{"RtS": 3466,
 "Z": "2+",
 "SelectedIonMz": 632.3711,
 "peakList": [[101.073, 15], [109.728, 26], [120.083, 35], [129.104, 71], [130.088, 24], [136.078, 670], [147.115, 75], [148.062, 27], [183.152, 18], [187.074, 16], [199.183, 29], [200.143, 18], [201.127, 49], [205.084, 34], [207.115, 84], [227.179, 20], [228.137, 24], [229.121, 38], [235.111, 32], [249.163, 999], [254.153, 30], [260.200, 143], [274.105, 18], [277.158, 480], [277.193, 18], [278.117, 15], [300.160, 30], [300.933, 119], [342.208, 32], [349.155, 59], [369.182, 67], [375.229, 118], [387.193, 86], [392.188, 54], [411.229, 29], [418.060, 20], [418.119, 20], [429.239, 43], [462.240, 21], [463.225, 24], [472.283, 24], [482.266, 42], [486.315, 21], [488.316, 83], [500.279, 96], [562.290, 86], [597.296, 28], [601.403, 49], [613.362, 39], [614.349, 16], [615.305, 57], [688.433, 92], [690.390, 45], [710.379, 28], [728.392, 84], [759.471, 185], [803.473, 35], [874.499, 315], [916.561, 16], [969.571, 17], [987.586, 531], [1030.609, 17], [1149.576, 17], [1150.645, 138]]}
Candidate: IYLDASLIDIK 0.99
Mods: none; Elemental formula: C59H98N12O18; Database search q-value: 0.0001; Protein: Pantothenate kinase (C122C_0277, A0A9Q3SWQ3); Protein positions: 136-146; Residues the ladder does not order: none
Peaks accounted for: 249.163 -> a2+; 136.078 -> immonium Y; 987.586 -> y9+; 277.158 -> b2+; 874.499 -> y8+; 759.471 -> y7+; 260.200 -> y2+; 1150.645 -> y10+; 375.229 -> y3+; 688.433 -> y6+; 387.193 -> int LDAS; 488.316 -> y4+; 147.115 -> y1+; 129.104 -> y1-H2O+; 392.188 -> int YLD; 601.403 -> y5+; 201.127 -> int SL; 429.239 -> y8-NH3++; 229.121 -> int LD; 342.208 -> int LID; 300.160 -> int LDA; 199.183 -> int LI-CO; 463.225 -> int YLDA; 130.088 -> y1-NH3+; 227.179 -> int LI; 274.105 -> int DAS; 969.571 -> y9-H2O+; 187.074 -> int DA
Probable second peptide in the scan: AYNLIKPLFGE/2 at m/z 632.86, with 148.062 -> y1+; 205.084 -> y2+; 235.111 -> b2+; 349.155 -> b3+; 462.240 -> b4+; 690.390 -> y6+; 803.473 -> y7+; 916.561 -> y8+; 1030.609 -> y9+

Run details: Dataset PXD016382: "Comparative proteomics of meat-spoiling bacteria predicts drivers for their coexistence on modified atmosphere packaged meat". Sample details: material: bacterial cells; medium: meat simulation medium; time: exponential growth phase. Cleavage enzyme: trypsin. Spectra from Q Exactive HF-X, fragmentation method HCD.